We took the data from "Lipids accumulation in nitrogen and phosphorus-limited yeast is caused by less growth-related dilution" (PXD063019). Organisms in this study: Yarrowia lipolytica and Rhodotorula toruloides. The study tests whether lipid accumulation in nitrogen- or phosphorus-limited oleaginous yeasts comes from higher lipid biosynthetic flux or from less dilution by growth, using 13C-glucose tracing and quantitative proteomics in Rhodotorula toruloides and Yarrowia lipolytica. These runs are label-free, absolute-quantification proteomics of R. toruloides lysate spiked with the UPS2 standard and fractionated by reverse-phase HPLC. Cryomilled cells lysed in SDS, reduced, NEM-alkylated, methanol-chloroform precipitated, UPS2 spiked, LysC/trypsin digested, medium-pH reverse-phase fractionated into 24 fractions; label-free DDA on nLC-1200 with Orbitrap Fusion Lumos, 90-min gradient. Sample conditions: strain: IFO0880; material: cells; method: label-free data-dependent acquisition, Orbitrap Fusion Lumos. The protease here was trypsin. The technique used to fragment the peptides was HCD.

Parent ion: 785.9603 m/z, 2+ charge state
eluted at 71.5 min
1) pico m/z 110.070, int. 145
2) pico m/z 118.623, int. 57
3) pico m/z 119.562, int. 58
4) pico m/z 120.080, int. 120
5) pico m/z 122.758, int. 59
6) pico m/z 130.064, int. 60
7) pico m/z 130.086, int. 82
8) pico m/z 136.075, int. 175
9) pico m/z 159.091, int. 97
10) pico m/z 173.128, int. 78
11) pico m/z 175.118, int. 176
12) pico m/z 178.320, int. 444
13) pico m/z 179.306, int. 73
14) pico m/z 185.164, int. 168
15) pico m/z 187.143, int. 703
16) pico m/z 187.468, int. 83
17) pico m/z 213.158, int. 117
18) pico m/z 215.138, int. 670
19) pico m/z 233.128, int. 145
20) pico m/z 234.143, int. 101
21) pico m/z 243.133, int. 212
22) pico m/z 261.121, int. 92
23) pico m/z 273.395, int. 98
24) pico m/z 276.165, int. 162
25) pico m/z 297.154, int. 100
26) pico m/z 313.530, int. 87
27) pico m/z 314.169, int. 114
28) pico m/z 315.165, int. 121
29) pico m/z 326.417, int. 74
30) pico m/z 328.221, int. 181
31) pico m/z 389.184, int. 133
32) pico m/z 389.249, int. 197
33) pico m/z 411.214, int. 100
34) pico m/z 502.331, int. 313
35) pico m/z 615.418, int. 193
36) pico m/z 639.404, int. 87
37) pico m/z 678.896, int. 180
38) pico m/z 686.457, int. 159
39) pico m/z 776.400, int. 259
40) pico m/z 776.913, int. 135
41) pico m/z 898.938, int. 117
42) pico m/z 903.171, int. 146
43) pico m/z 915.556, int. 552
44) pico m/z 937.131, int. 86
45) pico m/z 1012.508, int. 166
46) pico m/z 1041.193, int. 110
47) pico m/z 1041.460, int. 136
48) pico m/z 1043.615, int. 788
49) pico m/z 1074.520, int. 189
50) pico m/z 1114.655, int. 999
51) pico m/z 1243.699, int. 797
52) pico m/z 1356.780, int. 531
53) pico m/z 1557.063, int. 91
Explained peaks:
175.118  y1
276.165  y2
389.249  y3
502.331  y4
615.418  y5
686.457  y6
915.556  y8
1043.615  y9
1114.655  y10
1243.699  y11
1356.780  y12
678.896  y12^2
215.138  b2
328.221  b3
187.143  a2
243.133  internal LE
314.169  internal LEA
Leading candidate: TILEAQQTAILLTR - very strong
Mods: none | Molecular formula: C69H123N19O22 | Theoretical neutral mass: 1569.9090 Da | Precursor mass error: -1.9 ppm | Source protein: HECT-type E3 ubiquitin transferase (FGENESH: predicted gene_6.181, A0A0K3CEP6)